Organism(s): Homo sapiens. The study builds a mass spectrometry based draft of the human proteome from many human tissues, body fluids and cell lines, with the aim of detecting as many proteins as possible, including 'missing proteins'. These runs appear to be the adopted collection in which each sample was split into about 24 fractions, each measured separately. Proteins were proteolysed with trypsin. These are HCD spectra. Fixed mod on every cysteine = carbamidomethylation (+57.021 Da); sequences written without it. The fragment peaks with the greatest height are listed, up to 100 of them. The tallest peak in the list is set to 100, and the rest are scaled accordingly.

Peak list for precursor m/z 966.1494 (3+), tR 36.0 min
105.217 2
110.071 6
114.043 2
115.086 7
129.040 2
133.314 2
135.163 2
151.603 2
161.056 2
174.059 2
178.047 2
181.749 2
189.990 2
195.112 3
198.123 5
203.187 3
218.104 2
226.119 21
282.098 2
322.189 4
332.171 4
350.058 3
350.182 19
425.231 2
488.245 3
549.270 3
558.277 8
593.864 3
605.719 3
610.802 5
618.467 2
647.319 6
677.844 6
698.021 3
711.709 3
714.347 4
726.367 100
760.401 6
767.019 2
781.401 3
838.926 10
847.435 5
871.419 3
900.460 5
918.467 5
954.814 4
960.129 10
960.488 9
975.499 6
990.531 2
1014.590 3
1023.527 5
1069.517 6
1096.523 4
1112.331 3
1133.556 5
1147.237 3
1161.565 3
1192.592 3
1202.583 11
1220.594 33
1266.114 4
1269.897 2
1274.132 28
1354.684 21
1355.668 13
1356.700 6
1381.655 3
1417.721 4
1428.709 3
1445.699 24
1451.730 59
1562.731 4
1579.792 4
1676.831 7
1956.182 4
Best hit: [Acetyl]-LGHPEALSAGTGSPQPPSFTYAQQREK
Reliability: very strong, 99%
PTMs: acetylation on the N-terminus; Molecular formula: C127H194N36O42; From protein: Zyxin (ZYX, Q15942); Observed mass: 2895.426 Da
Matched peaks:
110.071 immonium H
195.112 b2-H2O+
198.123 PQ-CO internal
226.119 PQ internal
322.189 a3+
332.171 b3-H2O+
350.182 b3+
488.245 b10++
610.802 b13++
647.319 b6+
677.844 y11++
714.347 b15-H2O++
726.367 y12++
760.401 b7+
781.401 y13-H2O++
838.926 y14++
847.435 b8+
900.460 b9-H2O+
918.467 b9+
975.499 b10+
1023.527 y8+
1069.517 b21++
1096.523 b22-NH3++
1133.556 b12+
1192.592 a13+
1202.583 b13-H2O+
1220.594 b13+
1274.132 y24++
1354.684 y11+
1445.699 b15+
1451.730 y12+
1579.792 y13+
1676.831 y14+